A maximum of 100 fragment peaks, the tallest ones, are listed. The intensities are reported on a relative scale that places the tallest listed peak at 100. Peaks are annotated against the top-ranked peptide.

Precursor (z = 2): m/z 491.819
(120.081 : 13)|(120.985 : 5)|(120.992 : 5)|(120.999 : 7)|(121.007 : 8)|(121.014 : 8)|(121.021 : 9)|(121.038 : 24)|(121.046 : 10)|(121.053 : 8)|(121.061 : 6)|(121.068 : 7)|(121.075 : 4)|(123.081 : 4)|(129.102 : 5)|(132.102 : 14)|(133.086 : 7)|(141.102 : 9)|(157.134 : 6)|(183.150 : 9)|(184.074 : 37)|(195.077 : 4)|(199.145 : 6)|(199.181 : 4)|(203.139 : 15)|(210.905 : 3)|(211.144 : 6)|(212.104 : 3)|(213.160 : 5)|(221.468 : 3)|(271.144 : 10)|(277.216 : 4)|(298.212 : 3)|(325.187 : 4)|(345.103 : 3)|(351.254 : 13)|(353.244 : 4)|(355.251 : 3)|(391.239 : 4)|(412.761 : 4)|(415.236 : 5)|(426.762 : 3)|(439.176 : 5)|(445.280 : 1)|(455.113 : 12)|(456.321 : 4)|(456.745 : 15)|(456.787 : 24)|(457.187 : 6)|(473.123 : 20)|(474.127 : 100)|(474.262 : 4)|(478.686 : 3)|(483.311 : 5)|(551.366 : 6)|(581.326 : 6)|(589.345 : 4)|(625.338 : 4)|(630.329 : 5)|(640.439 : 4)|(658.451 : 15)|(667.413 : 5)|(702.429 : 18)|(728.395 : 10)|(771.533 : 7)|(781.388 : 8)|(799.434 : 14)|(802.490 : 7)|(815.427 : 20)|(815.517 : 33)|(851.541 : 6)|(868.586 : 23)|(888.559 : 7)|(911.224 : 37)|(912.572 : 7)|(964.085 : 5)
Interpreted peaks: 132.10 = y1, 195.08 = b2-NH3, 203.14 = y2, 212.10 = b2, 298.21 = y3-H2O, 325.19 = b3, 640.44 = y6-H2O, 658.45 = y6, 667.41 = b6, 771.53 = y7, 851.54 = b8, 868.59 = y8
Candidate: NPLTKLLAI
Chance of being right: 0.90
Modified residues: none; Monoisotopic mass: 981.6223 Da; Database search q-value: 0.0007; Species: Homo sapiens; Order not fixed by the main ion series: T4-L6

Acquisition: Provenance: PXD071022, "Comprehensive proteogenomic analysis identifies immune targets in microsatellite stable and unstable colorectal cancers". Sample from Homo sapiens. Experimental condition: material: primary tumor tissue (colon); clinical group: colorectal adenocarcinoma; extract: HLA class I peptides (W6/32 immunoprecipitation). No protease was used to prepare these peptides. Which instrument? Orbitrap Ascend.